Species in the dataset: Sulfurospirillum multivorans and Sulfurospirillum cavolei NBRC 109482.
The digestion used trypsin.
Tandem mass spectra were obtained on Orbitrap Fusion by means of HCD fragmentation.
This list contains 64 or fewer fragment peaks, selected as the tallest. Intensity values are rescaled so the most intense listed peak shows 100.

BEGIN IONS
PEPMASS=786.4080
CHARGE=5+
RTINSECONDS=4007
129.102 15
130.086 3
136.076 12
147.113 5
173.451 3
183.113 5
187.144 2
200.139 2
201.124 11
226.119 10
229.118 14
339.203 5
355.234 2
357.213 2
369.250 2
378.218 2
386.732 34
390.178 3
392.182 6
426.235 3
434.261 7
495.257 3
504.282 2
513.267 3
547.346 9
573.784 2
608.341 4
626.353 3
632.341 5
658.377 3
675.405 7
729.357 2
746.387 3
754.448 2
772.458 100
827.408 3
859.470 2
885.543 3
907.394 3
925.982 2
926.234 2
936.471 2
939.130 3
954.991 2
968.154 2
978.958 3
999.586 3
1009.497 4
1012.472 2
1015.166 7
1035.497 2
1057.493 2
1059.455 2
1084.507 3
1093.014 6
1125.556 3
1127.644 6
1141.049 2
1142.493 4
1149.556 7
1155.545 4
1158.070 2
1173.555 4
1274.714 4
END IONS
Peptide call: IDYINAHGTSTPANDKNETAAIKEVFGANIPQISSIK
Reliability: fairly high, 90%
Molecular formula: C172H275N47O58 | Monoisotopic mass: 3927.0014 Da | Precursor error: +0.6 ppm | Explained intensity: 80% | Measured neutral mass: 3927.004 Da | Order not fixed by the main ion series: I1-D2, I4-H7, G8-T11, P12-A20, K23-V25, G27-A28, S34-I36
Peaks accounted for:
| m/z | ion |
|---|---|
| 129.102 | y1-18 |
| 130.086 | y1-17 |
| 136.076 | immonium Y |
| 147.113 | y1 |
| 201.124 | a2 |
| 226.119 | internal-PQ |
| 229.118 | b2 |
| 339.203 | internal-IPQ |
| 357.213 | internal-KEV |
| 378.218 | y7-17^2+ |
| 386.732 | y7^2+ |
| 390.178 | internal-FGAN |
| 392.182 | b3 |
| 426.235 | internal-PQIS |
| 434.261 | y4 |
| 504.282 | internal-KEVF |
| 513.267 | internal-PQISS |
| 547.346 | y5 |
| 626.353 | internal-PQISSI |
| 658.377 | y6-17 |
| 675.405 | y6 |
| 754.448 | y7-18 |
| 772.458 | y7 |
| 827.408 | b7 |
| 885.543 | y8 |
| 999.586 | y9 |
| 1015.166 | b29^3+ |
| 1057.493 | b20^2+ |
| 1084.507 | b21-17^2+ |
| 1093.014 | b21^2+ |
| 1127.644 | y11 |
| 1141.049 | b22-17^2+ |
| 1149.556 | b22^2+ |
| 1155.545 | b11-18 |
| 1173.555 | b11 |
| 1274.714 | y12 |